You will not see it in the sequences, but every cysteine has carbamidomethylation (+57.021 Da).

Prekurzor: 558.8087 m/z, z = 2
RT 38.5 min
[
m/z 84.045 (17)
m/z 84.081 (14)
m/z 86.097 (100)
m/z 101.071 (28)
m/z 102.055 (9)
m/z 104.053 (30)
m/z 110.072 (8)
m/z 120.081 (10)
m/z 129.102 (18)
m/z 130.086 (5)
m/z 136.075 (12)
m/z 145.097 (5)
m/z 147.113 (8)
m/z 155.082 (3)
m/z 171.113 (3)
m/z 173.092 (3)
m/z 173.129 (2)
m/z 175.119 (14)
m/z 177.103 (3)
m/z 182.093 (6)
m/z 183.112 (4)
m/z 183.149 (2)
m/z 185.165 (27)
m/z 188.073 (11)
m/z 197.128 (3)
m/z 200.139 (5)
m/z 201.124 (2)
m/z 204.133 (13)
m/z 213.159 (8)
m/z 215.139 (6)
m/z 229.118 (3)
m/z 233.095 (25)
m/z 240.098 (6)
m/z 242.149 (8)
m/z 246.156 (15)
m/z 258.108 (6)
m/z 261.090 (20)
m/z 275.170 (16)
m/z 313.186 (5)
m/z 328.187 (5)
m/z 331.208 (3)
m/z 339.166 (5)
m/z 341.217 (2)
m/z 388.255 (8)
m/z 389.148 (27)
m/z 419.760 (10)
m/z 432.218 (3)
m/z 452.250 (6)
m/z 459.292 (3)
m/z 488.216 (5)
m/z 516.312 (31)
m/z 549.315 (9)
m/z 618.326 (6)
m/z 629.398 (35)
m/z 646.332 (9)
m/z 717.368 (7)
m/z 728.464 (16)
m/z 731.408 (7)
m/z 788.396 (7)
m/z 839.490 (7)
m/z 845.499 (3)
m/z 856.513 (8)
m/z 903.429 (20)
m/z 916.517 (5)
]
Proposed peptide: MEQVLGALAGK [0.99]
Theoretical neutral mass: 1115.6009 Da; Mass error: +1.8 ppm; Bonds covered: 9 of 10; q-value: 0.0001; Measured neutral mass: 1115.603 Da
Peak assignments: immonium E-H2O 84.05 | immonium K-NH3 84.08 | immonium L/I 86.10 | immonium Q 101.07 | immonium E 102.06 | immonium M 104.05 | y1-H2O 129.10 | y1-NH3 130.09 | y1 147.11 | int. LG 171.11 | int. VL-CO 185.17 | y2 204.13 | int. VL 213.16 | a2 233.10 | int. EQ-H2O 240.10 | int. LGA 242.15 | int. EQ 258.11 | b2 261.09 | y3 275.17 | int. GALA 313.19 | int. QVL 341.22 | y4 388.26 | b3 389.15 | y5 459.29 | b4 488.22 | y6 516.31 | y7 629.40 | y8 728.46 | y9-NH3 839.49

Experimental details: Organism(s): Toxoplasma gondii GT1. Digestion enzyme: trypsin. Spectra from Q Exactive Plus.